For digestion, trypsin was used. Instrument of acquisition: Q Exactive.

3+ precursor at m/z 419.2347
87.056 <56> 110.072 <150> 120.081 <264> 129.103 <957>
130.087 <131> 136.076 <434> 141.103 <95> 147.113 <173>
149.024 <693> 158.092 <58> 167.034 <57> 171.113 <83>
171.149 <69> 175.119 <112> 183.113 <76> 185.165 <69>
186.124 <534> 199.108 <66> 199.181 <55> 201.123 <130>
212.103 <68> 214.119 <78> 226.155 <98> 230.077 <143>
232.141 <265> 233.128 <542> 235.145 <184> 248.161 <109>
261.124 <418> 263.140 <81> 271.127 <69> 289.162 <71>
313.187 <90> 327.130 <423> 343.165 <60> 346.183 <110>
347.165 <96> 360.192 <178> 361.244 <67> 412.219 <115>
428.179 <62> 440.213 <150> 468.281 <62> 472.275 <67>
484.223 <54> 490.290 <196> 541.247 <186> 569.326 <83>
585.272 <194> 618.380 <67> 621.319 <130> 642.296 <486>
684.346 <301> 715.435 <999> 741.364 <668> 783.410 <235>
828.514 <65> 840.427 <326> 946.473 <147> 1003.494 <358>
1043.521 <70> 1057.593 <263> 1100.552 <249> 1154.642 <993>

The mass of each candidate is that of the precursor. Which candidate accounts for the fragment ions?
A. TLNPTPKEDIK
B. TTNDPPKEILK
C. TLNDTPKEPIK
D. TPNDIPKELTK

(D)

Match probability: 0.99
Peak annotations: {"147.113": "y1", "248.161": "y2", "361.244": "y3", "490.290": "y4", "618.380": "y5", "715.435": "y6", "828.514": "y7", "472.275": "y8 2+", "1057.593": "y9", "1154.642": "y10", "199.108": "b2", "428.179": "b4", "129.103": "y1-H2O", "130.087": "y1-NH3", "171.113": "a2", "327.130": "internal-PND", "440.213": "internal-PNDI", "468.281": "internal-IPKE", "569.326": "internal-PKELT", "87.056": "imm(N)"}